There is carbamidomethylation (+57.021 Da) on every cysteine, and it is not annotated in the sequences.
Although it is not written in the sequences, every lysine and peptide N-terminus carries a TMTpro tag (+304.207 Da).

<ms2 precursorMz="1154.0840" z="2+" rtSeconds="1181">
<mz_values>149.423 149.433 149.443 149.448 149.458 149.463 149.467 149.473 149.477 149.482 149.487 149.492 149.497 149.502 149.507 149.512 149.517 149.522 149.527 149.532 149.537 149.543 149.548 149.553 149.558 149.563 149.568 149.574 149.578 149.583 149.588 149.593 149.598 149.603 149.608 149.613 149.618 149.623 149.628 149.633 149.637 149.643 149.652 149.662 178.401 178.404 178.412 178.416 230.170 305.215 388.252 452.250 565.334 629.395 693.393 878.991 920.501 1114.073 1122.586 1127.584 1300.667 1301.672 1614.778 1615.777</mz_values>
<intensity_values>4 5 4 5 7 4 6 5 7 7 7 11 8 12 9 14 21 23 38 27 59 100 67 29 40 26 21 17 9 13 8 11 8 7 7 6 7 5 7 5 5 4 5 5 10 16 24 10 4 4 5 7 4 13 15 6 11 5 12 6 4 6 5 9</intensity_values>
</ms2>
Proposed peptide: M[Oxidation]LQPCGPPADKPEEN (confidence 0.90)
Mods: oxidation on M1; Matched intensity: 9%; Bonds covered: 5 of 14; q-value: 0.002; From protein: Splicing factor 3B subunit 5 (SF3B5, Q9BWJ5); Residues: 72-86; Protein's organism: Homo sapiens; Observed mass: 2306.153 Da
Fragment ions:
b_3: 693.393
b_3-CH4SO: 629.395
y_5: 920.501
y_12 isotope: 1615.777
b_1: 452.250
y_9 isotope: 1301.672
y_12: 1614.778
y_9: 1300.667
whole tag: 305.215
b_2: 565.334

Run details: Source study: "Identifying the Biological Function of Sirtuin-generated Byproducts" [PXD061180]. Source species: Homo sapiens. Experimental condition: strain: HCT116; material: cell lysate; extract: soluble fraction after 48-58 °C heat gradient; multiplexed treatments: water control, O-acetyl-ADP-ribose, ADP-ribose, nicotinamide, NAD, AMP (1 mM each). Digestion protease: trypsin. The instrument in this experiment was Orbitrap Fusion Lumos; ions were fragmented by HCD.